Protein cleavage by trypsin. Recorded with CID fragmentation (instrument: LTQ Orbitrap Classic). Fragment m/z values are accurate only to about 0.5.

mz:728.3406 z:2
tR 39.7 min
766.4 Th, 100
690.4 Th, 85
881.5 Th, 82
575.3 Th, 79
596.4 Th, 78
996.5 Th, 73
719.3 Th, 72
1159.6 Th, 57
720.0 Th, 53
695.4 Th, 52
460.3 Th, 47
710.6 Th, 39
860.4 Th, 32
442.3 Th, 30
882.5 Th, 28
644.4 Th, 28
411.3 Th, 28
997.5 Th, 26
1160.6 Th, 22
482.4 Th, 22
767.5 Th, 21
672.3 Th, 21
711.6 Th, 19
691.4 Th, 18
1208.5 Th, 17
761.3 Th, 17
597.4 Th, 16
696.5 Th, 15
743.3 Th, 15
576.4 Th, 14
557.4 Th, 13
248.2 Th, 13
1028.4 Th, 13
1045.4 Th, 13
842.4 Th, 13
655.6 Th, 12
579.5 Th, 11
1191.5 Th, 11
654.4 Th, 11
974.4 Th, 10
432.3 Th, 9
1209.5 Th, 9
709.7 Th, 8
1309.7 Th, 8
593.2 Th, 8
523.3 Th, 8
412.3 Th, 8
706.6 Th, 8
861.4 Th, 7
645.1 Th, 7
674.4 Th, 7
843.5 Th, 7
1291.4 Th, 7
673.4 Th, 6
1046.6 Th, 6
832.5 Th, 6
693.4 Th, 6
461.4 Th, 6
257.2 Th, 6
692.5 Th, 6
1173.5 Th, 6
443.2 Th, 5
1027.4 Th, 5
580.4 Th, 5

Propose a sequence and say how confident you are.
[Gln->pyro-Glu]-QGKYDDAVNAYTK 99%

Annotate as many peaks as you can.
248.2,y2
411.3,y3
412.3,y3 iso1
432.3,a4 or y8-18(2+)
442.3,b4-18
460.3,b4
461.4,b4 iso1
482.4,y4
523.3,b10(2+)
557.4,b5-18
575.3,b5
576.4,b5 iso1
596.4,y5
597.4,y5 iso1
644.4,y11(2+)
655.6,b12(2+)
672.3,b6-18
690.4,b6
691.4,b6 iso1
695.4,y6
696.5,y6 iso1
719.3,parent-18(2+)
743.3,b7-18
761.3,b7
766.4,y7
767.5,y7 iso1
832.5,a8
842.4,b8-18
860.4,b8
861.4,b8 iso1
881.5,y8
882.5,y8 iso1
974.4,b9
996.5,y9
997.5,y9 iso1
1027.4,b10-18
1028.4,b10-17
1045.4,b10
1046.6,b10 iso1
1159.6,y10
1160.6,y10 iso1
1191.5,b11-17
1208.5,b11
1209.5,b11 iso1
1291.4,b12-18
1309.7,b12

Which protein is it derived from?
Uncharacterized protein (BatF92_07420, A0A679H727), residues 199 to 211 (not unique: other genes encoding it, 5).

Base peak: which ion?
At m/z 766.4: y7, corresponding to the last 7 residues (AVNAYTK), charge 1+.